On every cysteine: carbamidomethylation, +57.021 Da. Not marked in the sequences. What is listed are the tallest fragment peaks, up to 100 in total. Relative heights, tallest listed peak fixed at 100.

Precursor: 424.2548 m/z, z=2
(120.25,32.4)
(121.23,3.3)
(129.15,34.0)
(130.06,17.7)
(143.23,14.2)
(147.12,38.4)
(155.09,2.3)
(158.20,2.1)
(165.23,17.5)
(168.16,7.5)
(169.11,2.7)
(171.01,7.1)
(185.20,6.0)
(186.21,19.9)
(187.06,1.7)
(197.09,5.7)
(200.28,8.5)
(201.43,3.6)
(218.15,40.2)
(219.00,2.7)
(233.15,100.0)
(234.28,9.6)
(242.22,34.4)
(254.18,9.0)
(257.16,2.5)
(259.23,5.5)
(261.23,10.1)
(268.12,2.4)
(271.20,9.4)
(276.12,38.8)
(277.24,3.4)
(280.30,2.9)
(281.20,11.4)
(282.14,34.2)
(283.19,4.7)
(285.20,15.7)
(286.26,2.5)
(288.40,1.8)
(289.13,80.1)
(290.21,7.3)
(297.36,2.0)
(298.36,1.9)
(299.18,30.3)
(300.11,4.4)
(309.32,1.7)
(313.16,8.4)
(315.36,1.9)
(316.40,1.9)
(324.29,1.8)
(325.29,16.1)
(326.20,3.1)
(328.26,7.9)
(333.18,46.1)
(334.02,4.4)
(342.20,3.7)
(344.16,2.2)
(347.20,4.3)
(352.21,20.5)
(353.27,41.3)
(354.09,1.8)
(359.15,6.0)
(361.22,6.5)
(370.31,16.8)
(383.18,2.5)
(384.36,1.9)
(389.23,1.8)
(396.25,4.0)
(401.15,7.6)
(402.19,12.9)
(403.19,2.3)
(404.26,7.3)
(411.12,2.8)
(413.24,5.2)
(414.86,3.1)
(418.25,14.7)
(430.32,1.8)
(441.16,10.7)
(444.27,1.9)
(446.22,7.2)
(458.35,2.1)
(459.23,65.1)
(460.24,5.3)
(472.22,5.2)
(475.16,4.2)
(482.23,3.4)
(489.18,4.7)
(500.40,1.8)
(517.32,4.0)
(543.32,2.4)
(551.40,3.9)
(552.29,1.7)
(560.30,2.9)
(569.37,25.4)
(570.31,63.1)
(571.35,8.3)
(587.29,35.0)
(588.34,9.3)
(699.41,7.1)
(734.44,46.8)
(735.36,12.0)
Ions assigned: 147.12: y1; 218.15: y2; 289.13: y3; 402.19: y4; 459.23: y5; 587.29: y6; 734.44: y7; 261.23: b2; 446.22: b4; 129.15: y1-H2O; 271.20: y3-H2O; 569.37: y6-H2O; 233.15: a2; 361.22: a3; 418.25: a4; 120.25: imm(F); 403.19: y4 M+1; 460.24: y5 M+1; 588.34: y6 M+1; 735.36: y7 M+1
Peptide: IFQGIAAK (0.99)
Chemical formula: C40H66N10O10
Precursor error: -1.5 ppm
Explained intensity: 46%
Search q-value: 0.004
Protein match: 6-phosphogluconate dehydrogenase, decarboxylating (PGD, P52209)
Position in protein: 156-163
Precursor neutral mass: 846.495 Da

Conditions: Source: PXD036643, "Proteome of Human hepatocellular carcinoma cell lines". Sample species: Homo sapiens. Sample details: run type: fraction series; strain: HCCLM3; material: cultured cells; health: hepatocellular carcinoma; medium: DMEM with 10% fetal bovine serum; extract: whole-cell lysate tryptic peptides, high-pH reversed-phase fractionated; fraction: 6. For digestion, trypsin was used. The instrument in this experiment was Q Exactive HF; ions were fragmented by HCD. Low-resolution MS/MS; allow 0.5 m/z on fragment masses.